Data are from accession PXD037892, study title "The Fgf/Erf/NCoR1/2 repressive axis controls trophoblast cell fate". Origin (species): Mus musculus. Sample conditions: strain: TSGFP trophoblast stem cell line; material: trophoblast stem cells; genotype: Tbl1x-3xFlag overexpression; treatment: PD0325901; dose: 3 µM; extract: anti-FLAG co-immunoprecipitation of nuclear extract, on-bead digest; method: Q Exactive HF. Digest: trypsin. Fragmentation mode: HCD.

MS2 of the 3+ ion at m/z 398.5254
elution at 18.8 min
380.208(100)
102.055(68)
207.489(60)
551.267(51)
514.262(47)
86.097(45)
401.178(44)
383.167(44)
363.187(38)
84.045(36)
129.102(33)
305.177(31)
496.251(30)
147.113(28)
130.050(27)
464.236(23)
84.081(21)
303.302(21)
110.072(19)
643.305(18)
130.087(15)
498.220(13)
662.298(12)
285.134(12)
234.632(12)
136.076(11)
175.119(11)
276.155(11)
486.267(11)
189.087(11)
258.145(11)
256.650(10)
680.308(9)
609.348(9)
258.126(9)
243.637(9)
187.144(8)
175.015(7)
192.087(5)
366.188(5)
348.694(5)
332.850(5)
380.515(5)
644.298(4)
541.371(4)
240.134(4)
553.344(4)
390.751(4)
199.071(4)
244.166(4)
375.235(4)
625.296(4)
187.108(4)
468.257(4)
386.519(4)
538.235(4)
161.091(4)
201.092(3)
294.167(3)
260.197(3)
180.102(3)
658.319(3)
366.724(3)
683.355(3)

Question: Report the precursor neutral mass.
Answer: The neutral mass is 1192.554 Da, from (m/z − 1.00728) × 3.

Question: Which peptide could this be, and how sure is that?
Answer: ERDLESTSEK
Probability: 0.99

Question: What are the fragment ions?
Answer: 147.113 -> y1; 276.155 -> y2; 363.187 -> y3; 464.236 -> y4; 551.267 -> y5; 680.308 -> y6; 401.178 -> b3; 201.092 -> b3++; 514.262 -> b4; 643.305 -> b5; 129.102 -> y1-H2O; 130.087 -> y1-NH3; 258.145 -> y2-H2O; 662.298 -> y6-H2O; 383.167 -> b3-H2O; 192.087 -> b3-H2O++; 496.251 -> b4-H2O; 625.296 -> b5-H2O; 102.055 -> a1; 486.267 -> a4; 161.091 -> internal-ST-CO; 189.087 -> internal-ST; 84.045 -> imm. E-H2O; 84.081 -> imm. K-NH3; 86.097 -> imm. L/I

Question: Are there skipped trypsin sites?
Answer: 1, C-terminal to R2.

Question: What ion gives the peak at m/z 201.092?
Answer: The ion observed at m/z 201.092 is b3++. It represents the first 3 residues (ERD), charge 2+.

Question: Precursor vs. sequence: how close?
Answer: Error in ppm: -2.3 (calculated m/z 398.5263).

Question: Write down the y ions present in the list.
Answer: y1, y2, y3, y4, y5 and y6.